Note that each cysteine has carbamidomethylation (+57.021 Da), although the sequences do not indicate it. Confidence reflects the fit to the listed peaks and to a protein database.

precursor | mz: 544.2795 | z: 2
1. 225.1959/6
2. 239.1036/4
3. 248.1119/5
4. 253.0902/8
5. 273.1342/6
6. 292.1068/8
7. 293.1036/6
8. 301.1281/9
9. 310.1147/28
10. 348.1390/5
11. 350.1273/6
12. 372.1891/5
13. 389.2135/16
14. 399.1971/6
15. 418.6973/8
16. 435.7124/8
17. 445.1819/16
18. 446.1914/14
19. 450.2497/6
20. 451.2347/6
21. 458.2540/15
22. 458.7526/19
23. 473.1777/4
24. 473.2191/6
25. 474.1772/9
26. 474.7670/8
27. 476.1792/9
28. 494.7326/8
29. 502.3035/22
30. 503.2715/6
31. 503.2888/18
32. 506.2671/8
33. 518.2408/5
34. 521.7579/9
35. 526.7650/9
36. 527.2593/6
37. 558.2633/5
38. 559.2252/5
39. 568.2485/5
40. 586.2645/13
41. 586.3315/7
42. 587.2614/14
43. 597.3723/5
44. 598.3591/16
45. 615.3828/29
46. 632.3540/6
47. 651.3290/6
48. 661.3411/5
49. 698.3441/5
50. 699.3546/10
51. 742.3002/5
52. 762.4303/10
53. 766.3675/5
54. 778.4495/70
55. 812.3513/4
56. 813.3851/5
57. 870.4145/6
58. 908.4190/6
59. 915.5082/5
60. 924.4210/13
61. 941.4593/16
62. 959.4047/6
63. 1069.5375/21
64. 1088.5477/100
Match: GDHYLLNGAK
Match probability: 0.99
Chemical formula: C48H74N14O15 | Calculated mass: 1086.5458 Da | Mass error: -1.2 ppm | Precursor neutral mass: 1086.544 Da | Peptide ends: one end was not made by the enzyme | Stretches of unproven order: G1-D2
Annotation: 273.13 = int. HY-CO, 292.11 = b3-H2O, 301.13 = int. HY, 310.11 = b3, 372.19 = y4-NH3, 389.21 = y4, 435.71 = b8++, 445.18 = a4, 458.25 = y8++, 473.18 = b4, 502.30 = y5, 568.25 = b5-H2O, 586.26 = b5, 598.36 = y6-NH3, 615.38 = y6, 699.35 = b6, 778.45 = y7, 813.39 = b7, 870.41 = b8, 915.51 = y8, 924.42 = b9-NH3, 941.46 = b9

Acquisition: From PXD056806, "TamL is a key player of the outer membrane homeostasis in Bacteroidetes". The sample comes from Flavobacterium johnsoniae. Sample details: medium: CYE medium. Peptides were generated by digestion with trypsin. For these measurements the instrument was timsTOF Pro.